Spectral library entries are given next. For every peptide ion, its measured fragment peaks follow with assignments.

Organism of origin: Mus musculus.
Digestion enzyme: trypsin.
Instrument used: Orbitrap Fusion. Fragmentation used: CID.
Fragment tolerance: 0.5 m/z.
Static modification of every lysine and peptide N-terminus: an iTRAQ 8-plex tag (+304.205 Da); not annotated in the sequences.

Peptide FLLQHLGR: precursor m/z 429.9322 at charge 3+
pic 133.2 / 17
pic 160.1 / 10
pic 163.1 / 14
pic 166.1 / 18
pic 174.2 / 24
pic 177.1 / 28
pic 216.2 / 16
pic 221.2 / 15
pic 232.2 / 29 y2
pic 235.2 / 19
pic 241.6 / 21 y4++
pic 242.1 / 14
pic 279.2 / 19
pic 296.7 / 17
pic 297.2 / 25
pic 305.2 / 10
pic 323.3 / 29
pic 339.7 / 9
pic 341.2 / 10
pic 342.2 / 11
pic 343.2 / 10
pic 345.3 / 47 y3
pic 346.2 / 10
pic 362.2 / 27 y6++
pic 362.7 / 14
pic 370.2 / 12
pic 377.3 / 13
pic 378.3 / 20
pic 379.2 / 10
pic 393.2 / 9
pic 394.2 / 10
pic 395.2 / 15
pic 400.3 / 11
pic 411.2 / 55
pic 412.3 / 60
pic 413.2 / 16
pic 418.7 / 16 y7++
pic 420.3 / 29
pic 420.8 / 40
pic 421.2 / 48
pic 421.7 / 41
pic 423.6 / 14
pic 423.9 / 11
pic 424.3 / 47
pic 424.6 / 13
pic 452.3 / 44 b1
pic 453.3 / 9 b1 isotope
pic 472.3 / 27 b5++
pic 472.9 / 11
pic 482.3 / 99 y4
pic 483.3 / 24 y4 isotope
pic 528.8 / 10 b6++
pic 564.3 / 10
pic 565.4 / 100 b2
pic 566.4 / 26 b2 isotope
pic 593.4 / 10
pic 610.4 / 50 y5
pic 611.5 / 11 y5 isotope
pic 678.5 / 29 b3
pic 679.5 / 10 b3 isotope
pic 695.4 / 12
pic 723.5 / 11 y6
pic 806.5 / 20 b4
pic 807.5 / 10 b4 isotope
Match confidence: 99%